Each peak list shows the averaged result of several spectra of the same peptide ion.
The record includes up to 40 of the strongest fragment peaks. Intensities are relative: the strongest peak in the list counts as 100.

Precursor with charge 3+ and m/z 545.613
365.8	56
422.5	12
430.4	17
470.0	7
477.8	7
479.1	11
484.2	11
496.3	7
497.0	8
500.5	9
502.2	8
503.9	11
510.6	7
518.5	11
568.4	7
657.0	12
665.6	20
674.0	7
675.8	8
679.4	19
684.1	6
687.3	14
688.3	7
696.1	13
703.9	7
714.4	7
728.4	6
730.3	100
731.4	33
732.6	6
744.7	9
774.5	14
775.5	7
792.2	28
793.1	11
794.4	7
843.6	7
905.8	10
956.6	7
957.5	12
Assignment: M(+15.99)PSFTVLIPHYGEK - confident
Calculated monoisotopic mass: 1633.8174 Da
Matched intensity: 54%
Order not fixed by the main ion series: M1-P2, S3-V6, P9-H10, Y11-K14
Fragment matches: 365.8 y6++, 422.5 y7++, 479.1 b4 or y8++, 496.3 y4, 679.4 b6, 696.1 y12++, 730.3 y6, 731.4 y6 13C, 744.7 y13++ or b13++, 792.2 b7, 793.1 b7 13C, 956.6 y8

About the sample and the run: Biological source: Schizosaccharomyces pombe. Note that fragmentation was by CID. Low-resolution MS/MS; allow 0.5 m/z on fragment masses.